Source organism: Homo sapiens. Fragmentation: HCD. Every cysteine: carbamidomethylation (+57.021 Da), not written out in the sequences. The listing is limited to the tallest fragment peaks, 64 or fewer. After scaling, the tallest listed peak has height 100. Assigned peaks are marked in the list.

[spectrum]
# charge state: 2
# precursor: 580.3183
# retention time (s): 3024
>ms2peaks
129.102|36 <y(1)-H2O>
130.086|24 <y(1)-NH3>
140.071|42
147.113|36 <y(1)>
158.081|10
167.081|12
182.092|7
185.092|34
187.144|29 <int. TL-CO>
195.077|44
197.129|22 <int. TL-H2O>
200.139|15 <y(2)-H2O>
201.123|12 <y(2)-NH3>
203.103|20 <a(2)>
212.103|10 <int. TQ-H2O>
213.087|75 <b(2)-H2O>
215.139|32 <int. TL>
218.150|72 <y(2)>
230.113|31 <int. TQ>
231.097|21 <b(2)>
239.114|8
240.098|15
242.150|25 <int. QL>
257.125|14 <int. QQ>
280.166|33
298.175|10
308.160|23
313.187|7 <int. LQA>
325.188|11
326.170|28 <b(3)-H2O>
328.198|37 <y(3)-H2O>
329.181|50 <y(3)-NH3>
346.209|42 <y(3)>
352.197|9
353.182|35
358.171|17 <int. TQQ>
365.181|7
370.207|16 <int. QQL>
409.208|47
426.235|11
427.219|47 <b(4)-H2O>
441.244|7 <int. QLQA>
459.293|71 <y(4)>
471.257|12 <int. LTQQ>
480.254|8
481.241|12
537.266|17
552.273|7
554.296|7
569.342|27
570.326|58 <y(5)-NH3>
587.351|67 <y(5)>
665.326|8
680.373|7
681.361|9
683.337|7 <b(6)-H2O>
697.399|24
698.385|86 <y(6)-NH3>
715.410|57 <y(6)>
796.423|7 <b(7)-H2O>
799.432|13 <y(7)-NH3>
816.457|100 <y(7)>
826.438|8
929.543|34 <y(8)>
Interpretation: ETLTQQLQAK
Estimated confidence: confident
Could also be: none close
Modified residues: none
Molecular formula: C49H86N14O18
Theoretical neutral mass: 1158.6245 Da
Precursor mass error: -2.1 ppm
Share of listed intensity explained: 71%
Cleavages seen: 8 of 9
Order not shown by the fragments: E1-T2